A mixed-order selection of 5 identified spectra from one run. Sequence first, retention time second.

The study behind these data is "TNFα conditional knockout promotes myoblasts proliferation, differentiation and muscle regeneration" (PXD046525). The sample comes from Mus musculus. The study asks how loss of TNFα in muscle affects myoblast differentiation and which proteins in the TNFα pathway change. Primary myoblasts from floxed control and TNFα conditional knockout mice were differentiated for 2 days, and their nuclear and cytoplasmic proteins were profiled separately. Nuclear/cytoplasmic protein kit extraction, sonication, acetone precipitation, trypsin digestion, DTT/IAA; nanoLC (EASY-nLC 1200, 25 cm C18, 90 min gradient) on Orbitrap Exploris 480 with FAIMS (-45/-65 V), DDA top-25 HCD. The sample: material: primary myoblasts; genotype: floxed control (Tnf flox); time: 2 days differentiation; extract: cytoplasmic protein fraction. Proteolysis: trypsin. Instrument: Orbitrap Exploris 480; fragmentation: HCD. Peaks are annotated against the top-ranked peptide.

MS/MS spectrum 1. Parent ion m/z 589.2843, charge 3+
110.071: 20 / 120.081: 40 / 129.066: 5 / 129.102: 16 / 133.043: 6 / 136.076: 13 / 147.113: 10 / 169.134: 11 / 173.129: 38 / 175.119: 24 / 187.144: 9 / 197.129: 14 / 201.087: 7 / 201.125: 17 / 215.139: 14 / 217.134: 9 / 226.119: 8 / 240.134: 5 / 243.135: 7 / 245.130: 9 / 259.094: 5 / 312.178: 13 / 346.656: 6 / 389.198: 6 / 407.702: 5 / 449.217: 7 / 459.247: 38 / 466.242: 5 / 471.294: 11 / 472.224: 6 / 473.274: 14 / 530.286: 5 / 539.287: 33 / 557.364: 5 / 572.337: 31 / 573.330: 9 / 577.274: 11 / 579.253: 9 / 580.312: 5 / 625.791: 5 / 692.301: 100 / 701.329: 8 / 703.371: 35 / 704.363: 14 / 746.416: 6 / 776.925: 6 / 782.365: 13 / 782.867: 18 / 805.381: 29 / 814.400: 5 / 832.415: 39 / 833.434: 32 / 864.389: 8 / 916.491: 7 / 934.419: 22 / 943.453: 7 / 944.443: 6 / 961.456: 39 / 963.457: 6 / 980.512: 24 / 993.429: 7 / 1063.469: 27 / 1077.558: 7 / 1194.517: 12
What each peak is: y1 +R at 175.119, y2 +H at 312.178, y3 +F at 459.247, y4 +I at 572.337, y5 +M at 703.371, y6 +E at 832.415, y7 +E at 961.456, b3 +REY at 449.217, b4 +Q at 577.274, b5 +D at 692.301, b5++ at 346.656, b6 +I at 805.381, b7 +E at 934.419, b8 +E at 1063.469, b9 +M at 1194.517, y6-H2O at 814.400, y6-H2O++ at 407.702, y7-H2O at 943.453, y7-H2O++ at 472.224, int(IE-CO) at 215.139, int(IE) at 243.135, int(EE) at 259.094, immonium H at 110.071, immonium F at 120.081, immonium Y at 136.076
Candidate sequences:
- REYQDIEEMIFHR (99%)
RT (min): 60.8

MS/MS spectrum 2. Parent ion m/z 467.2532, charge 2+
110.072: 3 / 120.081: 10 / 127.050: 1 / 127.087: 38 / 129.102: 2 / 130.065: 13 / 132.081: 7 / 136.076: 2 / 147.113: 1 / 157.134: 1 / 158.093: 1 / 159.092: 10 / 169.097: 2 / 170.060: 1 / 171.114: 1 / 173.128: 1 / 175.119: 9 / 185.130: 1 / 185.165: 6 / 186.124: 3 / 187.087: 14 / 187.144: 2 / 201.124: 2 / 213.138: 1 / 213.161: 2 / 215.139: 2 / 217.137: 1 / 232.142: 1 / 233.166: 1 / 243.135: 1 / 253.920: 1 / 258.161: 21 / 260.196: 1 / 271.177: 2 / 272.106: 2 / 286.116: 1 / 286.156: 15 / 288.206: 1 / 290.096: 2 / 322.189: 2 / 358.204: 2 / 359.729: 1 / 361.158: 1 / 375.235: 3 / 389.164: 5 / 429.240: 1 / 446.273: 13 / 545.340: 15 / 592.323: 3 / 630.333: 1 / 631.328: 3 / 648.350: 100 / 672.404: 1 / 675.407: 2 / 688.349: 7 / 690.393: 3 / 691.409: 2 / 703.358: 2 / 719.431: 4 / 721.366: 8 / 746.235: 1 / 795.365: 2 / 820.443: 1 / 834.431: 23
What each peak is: y1 +R at 175.119, y2 +L at 288.206, y3 +S at 375.235, y4 +A at 446.273, y5 +V at 545.340, y6 +C at 648.350, y7 +W at 834.431, b2 +VW at 286.156, b3 +C at 389.164, y1-NH3 at 158.093, y2-NH3 at 271.177, y6-NH3 at 631.328, a2 at 258.161, int(VA) at 171.114, int(SL-CO) at 173.128, int(SL) at 201.124, int(WC) at 290.096, immonium W at 159.092
Candidate sequences:
- VWCVASLR (99%)
RT (min): 53.3

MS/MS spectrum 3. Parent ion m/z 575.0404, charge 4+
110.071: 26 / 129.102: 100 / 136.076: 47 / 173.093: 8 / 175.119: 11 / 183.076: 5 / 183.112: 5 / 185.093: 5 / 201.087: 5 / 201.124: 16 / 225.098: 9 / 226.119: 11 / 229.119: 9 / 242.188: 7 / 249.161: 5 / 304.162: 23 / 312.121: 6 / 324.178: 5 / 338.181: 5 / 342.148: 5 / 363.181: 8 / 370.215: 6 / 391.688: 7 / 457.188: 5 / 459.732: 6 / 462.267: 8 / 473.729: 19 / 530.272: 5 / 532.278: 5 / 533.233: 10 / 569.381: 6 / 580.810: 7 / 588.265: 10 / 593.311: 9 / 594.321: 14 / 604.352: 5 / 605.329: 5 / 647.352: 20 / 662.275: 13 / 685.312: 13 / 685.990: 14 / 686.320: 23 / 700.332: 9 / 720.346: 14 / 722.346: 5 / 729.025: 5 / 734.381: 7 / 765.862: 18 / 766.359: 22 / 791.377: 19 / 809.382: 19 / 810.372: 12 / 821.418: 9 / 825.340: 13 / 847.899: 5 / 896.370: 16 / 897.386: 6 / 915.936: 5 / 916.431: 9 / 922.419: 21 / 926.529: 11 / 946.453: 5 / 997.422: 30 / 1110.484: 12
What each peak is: y1 +R at 175.119, y2 +E at 304.162, y4 +ND at 533.233, y5 +E at 662.275, y6 +Y at 825.340, y7 +A at 896.370, y8 +T at 997.422, y13++ at 765.862, y15++ +HY at 915.936, y17+++ +PQ at 685.990, b2 +IK at 242.188, b5 +PQH at 604.352, b10++ at 594.321, int(PQH) at 363.181, immonium H at 110.071, immonium Y at 136.076, y17+++ iso1 at 686.320, y13++ iso1 at 766.359, y15++ iso1 at 916.431
Candidate sequences:
- IKPQHYPSVHITAYENDER (99%)
RT (min): 26.4

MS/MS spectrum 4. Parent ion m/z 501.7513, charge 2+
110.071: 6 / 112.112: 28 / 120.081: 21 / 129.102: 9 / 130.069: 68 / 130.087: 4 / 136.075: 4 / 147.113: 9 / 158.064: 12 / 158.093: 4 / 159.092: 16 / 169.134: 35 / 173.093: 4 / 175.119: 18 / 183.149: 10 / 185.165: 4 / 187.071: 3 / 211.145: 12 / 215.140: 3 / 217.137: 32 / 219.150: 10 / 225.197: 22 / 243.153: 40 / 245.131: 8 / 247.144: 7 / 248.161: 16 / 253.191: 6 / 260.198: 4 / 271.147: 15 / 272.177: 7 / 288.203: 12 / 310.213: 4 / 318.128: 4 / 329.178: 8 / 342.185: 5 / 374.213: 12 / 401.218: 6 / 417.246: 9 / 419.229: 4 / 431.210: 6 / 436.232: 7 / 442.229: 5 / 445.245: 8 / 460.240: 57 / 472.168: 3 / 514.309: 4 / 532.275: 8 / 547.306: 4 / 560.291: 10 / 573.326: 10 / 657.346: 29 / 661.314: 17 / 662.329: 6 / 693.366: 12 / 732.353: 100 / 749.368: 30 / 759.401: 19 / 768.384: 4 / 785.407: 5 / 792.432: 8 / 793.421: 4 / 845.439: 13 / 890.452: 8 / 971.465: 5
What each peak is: y1 +R at 175.119, y2 +L at 288.203, y3 +E at 417.246, y4 +D at 532.275, y5 +E at 661.314, y6 +A at 732.353, y7 +L at 845.439, b1 +(+26.02)-M at 158.064, b2 +L at 271.147, b3 +A at 342.185, y1-NH3 at 158.093, a1 at 130.069, a2 at 243.153
Candidate sequences:
- (+26.02)-MLAEDELR (85%)
RT (min): 59.9

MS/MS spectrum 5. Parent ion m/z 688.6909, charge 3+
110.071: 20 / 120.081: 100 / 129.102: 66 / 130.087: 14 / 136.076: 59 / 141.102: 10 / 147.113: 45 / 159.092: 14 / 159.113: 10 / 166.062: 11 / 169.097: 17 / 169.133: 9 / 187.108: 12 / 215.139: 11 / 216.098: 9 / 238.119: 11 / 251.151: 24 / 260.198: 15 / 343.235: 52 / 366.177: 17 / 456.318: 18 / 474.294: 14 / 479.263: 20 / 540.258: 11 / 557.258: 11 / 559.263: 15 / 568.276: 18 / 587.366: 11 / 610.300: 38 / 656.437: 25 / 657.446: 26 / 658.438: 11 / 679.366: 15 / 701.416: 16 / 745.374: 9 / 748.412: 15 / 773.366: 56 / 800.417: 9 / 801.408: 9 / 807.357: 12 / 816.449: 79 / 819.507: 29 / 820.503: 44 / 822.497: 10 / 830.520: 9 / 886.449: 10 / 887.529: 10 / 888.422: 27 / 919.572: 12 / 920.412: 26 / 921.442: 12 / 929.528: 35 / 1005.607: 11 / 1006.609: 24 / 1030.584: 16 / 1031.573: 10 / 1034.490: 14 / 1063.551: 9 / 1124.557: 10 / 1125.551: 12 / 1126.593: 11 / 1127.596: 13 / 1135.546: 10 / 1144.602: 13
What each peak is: y1 +K at 147.113, y2 +I at 260.198, y4 +DV at 474.294, y5 +I at 587.366, y6 +N at 701.416, y7 +N(+0.98) at 816.449, y8 +L at 929.528, y9 +T at 1030.584, y10 +N at 1144.602, b2 +LH at 251.151, b3 +D at 366.177, b4 +L at 479.263, b5 +M at 610.300, b6 +Y at 773.366, b8 +FN at 1034.490, b9 +T at 1135.546, b9++ at 568.276, y1-H2O at 129.102, y1-NH3 at 130.087, y10-H2O at 1126.593, y10-NH3 at 1127.596, b9-H2O++ at 559.263, a6 at 745.374, int(TL) at 215.139, int(NT) at 216.098, immonium H at 110.071, immonium F at 120.081, immonium Y at 136.076
Candidate sequences:
- LHDLMYFNTLN(+0.98)NIDVIK (95%)
RT (min): 81.1